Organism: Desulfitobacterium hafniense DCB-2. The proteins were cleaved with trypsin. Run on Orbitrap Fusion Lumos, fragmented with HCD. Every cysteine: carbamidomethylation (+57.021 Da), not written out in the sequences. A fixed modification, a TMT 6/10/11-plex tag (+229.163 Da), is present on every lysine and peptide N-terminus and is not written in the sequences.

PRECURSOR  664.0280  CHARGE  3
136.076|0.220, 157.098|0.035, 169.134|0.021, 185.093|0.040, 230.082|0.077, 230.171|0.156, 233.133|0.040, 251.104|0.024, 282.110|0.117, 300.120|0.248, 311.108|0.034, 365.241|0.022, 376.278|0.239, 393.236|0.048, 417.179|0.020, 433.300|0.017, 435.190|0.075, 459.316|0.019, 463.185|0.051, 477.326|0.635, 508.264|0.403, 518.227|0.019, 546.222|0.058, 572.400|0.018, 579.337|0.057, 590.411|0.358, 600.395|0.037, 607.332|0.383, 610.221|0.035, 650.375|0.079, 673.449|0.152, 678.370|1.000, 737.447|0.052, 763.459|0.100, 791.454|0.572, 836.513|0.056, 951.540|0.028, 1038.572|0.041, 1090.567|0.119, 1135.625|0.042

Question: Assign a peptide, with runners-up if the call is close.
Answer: YDVAIPSDYM(ox)ITK
Chance of being right: 99%

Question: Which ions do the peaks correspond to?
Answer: Imm-Y (136.08) | internal PS-CO (157.10) | internal PS (185.09) | whole tag (230.17) | internal PSD-H2O (282.11) | internal PSD (300.12) | internal YM(ox) (311.11) | a1 (365.24) | y1 (376.28) | b1 (393.24) | y2-H2O (459.32) | internal PSDY (463.19) | y2 (477.33) | b2 (508.26) | y3-H2O (572.40) | a3 (579.34) | y3 (590.41) | b3 (607.33) | internal PSDYM(ox) (610.22) | a4 (650.38) | y4-CH4SO (673.45) | b4 (678.37) | y4 (737.45) | a5 (763.46) | b5 (791.45) | y5-CH4SO (836.51) | y6-CH4SO (951.54) | y7-CH4SO (1038.57) | b8 (1090.57) | y8-CH4SO (1135.63)

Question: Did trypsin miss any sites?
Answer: No site was missed.

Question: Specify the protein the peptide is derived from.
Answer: Extracellular solute-binding protein family 1 (Dhaf_2583, B8FVA1), residues 80 to 92.

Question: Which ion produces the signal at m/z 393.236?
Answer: At m/z 393.236 the ion is b1, which denotes the first residue (Y), charge 1+.

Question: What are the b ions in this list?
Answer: b1, b2, b3, b4, b5 and b8.